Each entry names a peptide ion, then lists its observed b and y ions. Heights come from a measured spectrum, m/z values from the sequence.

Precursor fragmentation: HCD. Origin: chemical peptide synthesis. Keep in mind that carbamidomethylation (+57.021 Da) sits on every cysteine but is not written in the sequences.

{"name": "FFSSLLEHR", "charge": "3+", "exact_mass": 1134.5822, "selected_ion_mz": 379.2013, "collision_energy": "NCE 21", "mz": [156.593, 175.119, 221.114, 277.656, 295.144, 312.178, 334.198, 377.714, 382.176, 421.230, 441.220, 469.208, 494.764, 554.305, 582.292, 667.389, 754.421, 841.453], "rel": [14, 57, 8, 51, 93, 166, 136, 185, 7, 999, 318, 14, 473, 341, 15, 129, 112, 45], "assignment": ["y2^2", "y1", "y3^2", "y4^2", "b2", "y2", "y5^2", "y6^2", "b3", "y7^2", "y3", "b4", "y8^2", "y4", "b5", "y5", "y6", "y7"]}

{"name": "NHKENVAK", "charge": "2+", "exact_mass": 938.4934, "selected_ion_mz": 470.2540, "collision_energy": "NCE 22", "mz": [147.113, 218.150, 252.109, 380.204, 397.201, 413.233, 431.261, 509.247, 560.304, 688.399, 722.358, 793.395], "rel": [347, 168, 879, 50, 137, 626, 64, 48, 358, 999, 160, 485], "assignment": ["y1", "y2", "b2", "b3", "b7^2", "y7^2", "y4", "b4", "y5", "y6", "b6", "b7"]}

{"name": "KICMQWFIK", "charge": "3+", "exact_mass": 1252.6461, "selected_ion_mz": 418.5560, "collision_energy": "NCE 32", "mz": [147.113, 201.612, 204.136, 242.186, 260.197, 402.217, 407.265, 533.257, 593.345, 661.316], "rel": [999, 66, 49, 160, 636, 610, 459, 151, 373, 94], "assignment": ["y1", "b3^2", "y3^2", "b2", "y2", "b3", "y3", "b4", "y4", "b5"]}